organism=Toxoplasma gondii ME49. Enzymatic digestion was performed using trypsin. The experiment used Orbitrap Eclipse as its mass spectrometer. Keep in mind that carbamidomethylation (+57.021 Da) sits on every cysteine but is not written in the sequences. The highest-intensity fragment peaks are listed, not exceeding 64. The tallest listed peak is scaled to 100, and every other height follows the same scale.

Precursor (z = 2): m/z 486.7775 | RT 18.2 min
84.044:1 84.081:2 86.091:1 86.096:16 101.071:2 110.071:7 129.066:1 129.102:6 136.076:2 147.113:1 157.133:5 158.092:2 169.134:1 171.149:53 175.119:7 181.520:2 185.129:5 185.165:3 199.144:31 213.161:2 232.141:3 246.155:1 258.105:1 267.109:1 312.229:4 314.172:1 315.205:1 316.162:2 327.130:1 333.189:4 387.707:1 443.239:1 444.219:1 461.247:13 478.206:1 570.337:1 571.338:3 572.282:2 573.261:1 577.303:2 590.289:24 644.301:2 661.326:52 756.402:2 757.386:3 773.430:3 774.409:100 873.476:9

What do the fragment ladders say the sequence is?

Precursor m/z = 486.7775, charge = 2+, neutral mass = 971.540 Da.

The y ions, taken from the C-terminus, build up from water plus a proton (19.018):
y1 175.119: +156.101 = R
y2 246.155: +71.036 = A
y3 333.189: +87.034 = S
y4 461.247: +128.058 = Q
y5 590.289: +129.042 = E
y6 661.326: +71.037 = A
y7 774.409: +113.083 = L/I
y8 873.476: +99.067 = V
Beyond the last y ion, up to the whole peptide (MH+): 99.07 = V

b ions, from the N-terminus, starting at a proton (1.007):
b2 199.144: +198.137 = tentatively V + V
b3 312.229: +113.085 = L/I

Matched peptide: VVLAEQSAR. Calculated mass: 971.540 Da. Note that the steps do not separate L from I.

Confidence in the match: confident, 99%
Peaks accounted for:
- 774.409: y7
- 171.149: a2
- 661.326: y6
- 199.144: b2
- 590.289: y5
- 86.096: immonium L/I
- 461.247: y4
- 873.476: y8
- 175.119: y1
- 157.133: int LA-28
- 185.129: int LA
- 333.189: y3
- 312.229: b3
- 185.165: int VL-28
- 757.386: y7-17
- 213.161: int VL
- 572.282: y5-18
- 101.071: immonium Q
- 756.402: y7-18
- 644.301: y6-17
- 158.092: y1-17
- 316.162: y3-17
- 246.155: y2
- 443.239: y4-18
- 444.219: y4-17
- 387.707: y7^2+
- 314.172: int LAE
- 573.261: y5-17
- 84.044: immonium E-18